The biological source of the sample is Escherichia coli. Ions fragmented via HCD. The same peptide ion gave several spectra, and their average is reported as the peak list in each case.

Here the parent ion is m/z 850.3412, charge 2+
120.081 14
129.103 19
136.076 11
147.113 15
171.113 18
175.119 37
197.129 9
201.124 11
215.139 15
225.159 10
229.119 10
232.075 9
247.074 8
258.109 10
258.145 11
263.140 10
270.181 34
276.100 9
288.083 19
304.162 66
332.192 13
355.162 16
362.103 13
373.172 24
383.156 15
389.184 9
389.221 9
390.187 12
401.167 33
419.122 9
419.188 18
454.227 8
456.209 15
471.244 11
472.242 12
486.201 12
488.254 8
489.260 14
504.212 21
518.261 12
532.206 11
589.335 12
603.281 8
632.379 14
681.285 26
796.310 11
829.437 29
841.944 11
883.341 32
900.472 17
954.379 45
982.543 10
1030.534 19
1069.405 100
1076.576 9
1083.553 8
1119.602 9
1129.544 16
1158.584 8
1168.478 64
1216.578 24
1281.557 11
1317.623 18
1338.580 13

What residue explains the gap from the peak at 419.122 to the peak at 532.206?
Here the gap is 113.084, a match for leucine or isoleucine (L/I) with its residue mass of 113.084.

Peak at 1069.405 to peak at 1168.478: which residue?
Subtraction gives 99.073, which matches the residue mass of valine (V) (99.068).

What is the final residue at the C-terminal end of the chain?
Arginine, written R.

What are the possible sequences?
MN(+0.98)N(+0.98)GLVDASDFDDER (confident)

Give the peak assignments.
1069.405 y9, 304.162 y2, 1168.478 y10, 954.379 y8, 175.119 y1, 270.181 GLV internal, 401.167 N(+0.98)N(+0.98)GL internal, 883.341 y7, 681.285 y5, 373.172 VDAS internal, 504.212 a5, 288.083 N(+0.98)N(+0.98)G internal, 171.113 GL internal, 419.188 y3, 120.081 Imm-F, 362.103 b3, 1338.580 y12, 796.310 y6, 532.206 b5, 1281.557 y11, 419.122 b4, 247.074 b2